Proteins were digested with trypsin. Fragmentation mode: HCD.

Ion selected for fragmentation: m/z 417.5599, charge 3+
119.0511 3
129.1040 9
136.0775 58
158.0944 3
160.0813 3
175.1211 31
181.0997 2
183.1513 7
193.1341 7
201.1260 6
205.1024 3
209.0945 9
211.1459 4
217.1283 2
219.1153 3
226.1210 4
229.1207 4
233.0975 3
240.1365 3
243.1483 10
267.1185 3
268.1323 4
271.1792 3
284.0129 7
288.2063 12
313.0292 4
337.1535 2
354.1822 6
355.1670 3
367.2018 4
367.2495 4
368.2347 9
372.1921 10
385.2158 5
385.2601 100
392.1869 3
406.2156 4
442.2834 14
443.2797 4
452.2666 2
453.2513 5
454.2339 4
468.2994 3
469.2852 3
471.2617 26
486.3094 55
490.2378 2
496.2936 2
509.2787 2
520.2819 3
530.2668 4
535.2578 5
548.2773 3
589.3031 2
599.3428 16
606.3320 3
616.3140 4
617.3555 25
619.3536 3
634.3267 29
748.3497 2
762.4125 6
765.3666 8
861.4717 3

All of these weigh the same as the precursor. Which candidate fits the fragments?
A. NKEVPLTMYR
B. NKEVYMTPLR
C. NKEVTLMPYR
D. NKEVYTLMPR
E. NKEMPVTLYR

Candidate B. b and y ions that find a matching peak: 4 for A, 11 for B, 4 for C, 6 for D and 3 for E.

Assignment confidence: 0.99
Assignments: y1 at 175.1211, y2 at 288.2063, y3 at 385.2601, y3²⁺ at 193.1341, y4 at 486.3094, y5 at 617.3555, b2 at 243.1483, b3 at 372.1921, b4 at 471.2617, b5 at 634.3267, b6 at 765.3666, y1-NH3 at 158.0944, y2-NH3 at 271.1792, y3-H2O at 367.2495, y3-NH3 at 368.2347, y4-H2O at 468.2994, y4-NH3 at 469.2852, y5-H2O at 599.3428, y6-H2O at 762.4125, y7-H2O at 861.4717, b2-NH3 at 226.1210, b3-H2O at 354.1822, b3-NH3 at 355.1670, b4-H2O at 453.2513, b4-NH3 at 454.2339, b5-H2O at 616.3140, b9-NH3²⁺ at 530.2668, a5 at 606.3320, PL-CO internal at 183.1513, EV-CO internal at 201.1260, MT-CO internal at 205.1024, PL internal at 211.1459, EV internal at 229.1207, MT internal at 233.0975, EVY internal at 392.1869, KEVY internal at 520.2819, imm Y at 136.0775